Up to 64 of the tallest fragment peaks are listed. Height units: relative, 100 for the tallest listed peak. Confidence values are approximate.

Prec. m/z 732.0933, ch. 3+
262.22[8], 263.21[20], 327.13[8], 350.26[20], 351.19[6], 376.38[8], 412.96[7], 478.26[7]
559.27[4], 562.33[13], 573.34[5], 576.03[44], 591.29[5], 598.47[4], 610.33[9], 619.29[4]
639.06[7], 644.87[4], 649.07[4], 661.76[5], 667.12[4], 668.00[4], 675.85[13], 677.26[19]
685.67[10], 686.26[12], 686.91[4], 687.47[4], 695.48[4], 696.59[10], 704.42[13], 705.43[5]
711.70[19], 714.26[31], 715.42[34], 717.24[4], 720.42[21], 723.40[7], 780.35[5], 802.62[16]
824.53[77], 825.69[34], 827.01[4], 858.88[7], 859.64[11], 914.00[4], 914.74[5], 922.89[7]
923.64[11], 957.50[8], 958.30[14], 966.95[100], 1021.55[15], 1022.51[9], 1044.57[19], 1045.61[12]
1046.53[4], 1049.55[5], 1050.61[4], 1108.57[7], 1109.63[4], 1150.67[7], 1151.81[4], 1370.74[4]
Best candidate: [+229.1629]-LPSALLPQTPGSVLLQSPF
Probability: 0.99
Monoisotopic mass: 2193.2612 Da
Cleavages seen: 10 of 18
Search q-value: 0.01
Protein match: Sal-like protein 4 (Sall4, Q8BX22)
Organism: Mus musculus
Precursor neutral mass: 2193.258 Da
What each peak is: y2 at 263.21, y3 at 350.26, y3 iso1 at 351.19, y4 at 478.26, y5-H2O at 573.34, b9++ at 576.03, y5 at 591.29, b4 at 598.47, b12++ at 696.59, y6 at 704.42, y6 iso1 at 705.43, b14++ at 802.62, b6 at 824.53, b6 iso1 at 825.69, b17++ at 966.95, y10 at 1044.57, y10 iso1 at 1045.61, b8 at 1049.55, b8 iso1 at 1050.61, b9 at 1150.67, b9 iso1 at 1151.81, y13 at 1370.74

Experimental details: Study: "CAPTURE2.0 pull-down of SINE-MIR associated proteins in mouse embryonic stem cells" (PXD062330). The sample derives from Mus musculus. Enzymatic digestion was performed using trypsin. Fragment spectra were generated by CID and measured on Orbitrap Eclipse. The fragment scans are low resolution (about ±0.5 m/z).